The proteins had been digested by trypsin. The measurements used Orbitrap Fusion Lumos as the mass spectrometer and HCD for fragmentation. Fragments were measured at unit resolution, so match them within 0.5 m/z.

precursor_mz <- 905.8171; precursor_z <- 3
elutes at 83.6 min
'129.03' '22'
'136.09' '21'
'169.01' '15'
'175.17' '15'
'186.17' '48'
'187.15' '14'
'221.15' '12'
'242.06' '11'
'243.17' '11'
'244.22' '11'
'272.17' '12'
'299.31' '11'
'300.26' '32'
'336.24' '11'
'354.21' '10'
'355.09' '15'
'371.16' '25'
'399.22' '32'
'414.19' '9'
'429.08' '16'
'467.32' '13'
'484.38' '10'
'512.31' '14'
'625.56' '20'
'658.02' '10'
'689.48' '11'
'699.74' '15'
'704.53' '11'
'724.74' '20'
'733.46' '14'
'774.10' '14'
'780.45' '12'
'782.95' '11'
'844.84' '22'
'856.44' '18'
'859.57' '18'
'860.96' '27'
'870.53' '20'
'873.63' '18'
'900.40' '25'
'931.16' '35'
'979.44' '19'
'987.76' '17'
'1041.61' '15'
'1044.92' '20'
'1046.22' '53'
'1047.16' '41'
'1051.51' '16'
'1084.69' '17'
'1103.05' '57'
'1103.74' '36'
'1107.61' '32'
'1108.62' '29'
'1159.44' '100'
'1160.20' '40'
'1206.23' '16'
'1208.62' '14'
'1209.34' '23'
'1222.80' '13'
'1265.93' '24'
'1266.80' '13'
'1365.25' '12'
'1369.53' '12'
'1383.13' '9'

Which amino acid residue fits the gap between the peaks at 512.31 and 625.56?
The observed gap, 113.25, agrees with the residue mass of leucine or isoleucine (L/I), 113.08.

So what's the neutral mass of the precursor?
From (m/z − 1.00728) × 3 we get 2714.429 Da.

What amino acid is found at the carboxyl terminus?
The residue is arginine (R).

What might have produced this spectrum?
- GQNVLLTENAEVKLVDFGVSAQLDR, probability 99%

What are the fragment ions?
1159.44 y21^2
1103.05 y20^2
1046.22 y19^2
186.17 b2
931.16 y17^2
399.22 b4
300.26 b3
1107.61 y10
1265.93 y23^2
724.74 y13^2
625.56 b6
175.17 y1
1208.62 y22^2
774.10 y14^2
512.31 b5
272.17 a3 or y2-H2O
689.48 y6
484.38 a5

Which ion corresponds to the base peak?
The ion observed at m/z 1159.44 is y21^2. It represents the last 21 residues (LLTENAEVKLVDFGVSAQLDR), charge 2+.